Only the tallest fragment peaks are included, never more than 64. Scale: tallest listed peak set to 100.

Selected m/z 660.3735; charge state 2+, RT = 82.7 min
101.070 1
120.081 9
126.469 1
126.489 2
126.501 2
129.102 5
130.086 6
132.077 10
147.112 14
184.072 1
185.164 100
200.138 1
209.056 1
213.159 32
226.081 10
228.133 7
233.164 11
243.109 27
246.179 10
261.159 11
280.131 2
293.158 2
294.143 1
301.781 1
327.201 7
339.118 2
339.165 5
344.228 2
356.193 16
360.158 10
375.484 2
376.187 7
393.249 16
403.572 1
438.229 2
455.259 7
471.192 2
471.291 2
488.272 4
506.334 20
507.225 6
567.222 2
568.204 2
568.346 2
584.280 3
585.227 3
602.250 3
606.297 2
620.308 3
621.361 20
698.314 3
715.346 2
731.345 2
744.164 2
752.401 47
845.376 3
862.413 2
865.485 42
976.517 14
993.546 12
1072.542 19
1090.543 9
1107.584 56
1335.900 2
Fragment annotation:
imm. Q 101.070
imm. F 120.081
y1-H2O+ 129.102
y1-NH3+ 130.086
y1+ 147.112
a2+ 185.164
int IN-CO 200.138
b2+ 213.159
int IN 228.133
int LF-CO 233.164
int NQ 243.109
y2+ 246.179
int LF 261.159
b3+ 327.201
int INQ 356.193
int LMD 360.158
int DLF 376.187
y3+ 393.249
b4-NH3+ 438.229
b4+ 455.259
y8-H2O++ 488.272
y4+ 506.334
int MDLF 507.225
b5+ 568.346
y5+ 621.361
y6+ 752.401
y7+ 865.485
y8-NH3+ 976.517
y8+ 993.546
y9+ 1107.584
Peptide matches:
1. VINQLMDLFVK | 0.99
Theoretical neutral mass: 1318.7319 Da
Share of listed intensity explained: 82%
Bonds covered: 9 of 10
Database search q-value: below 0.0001
Observed mass: 1318.732 Da
Order taken from the database: V1-I2

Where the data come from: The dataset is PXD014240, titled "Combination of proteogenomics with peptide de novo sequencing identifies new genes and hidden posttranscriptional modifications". organism=Sordaria macrospora. Recorded for this sample: strain: R19027 (wild type); genotype: wild type; genome: PRJNA391581; material: mycelium; time: 7 days; medium: BMM liquid medium; method: trypsin digestion, pH 8. The proteins were cleaved with trypsin.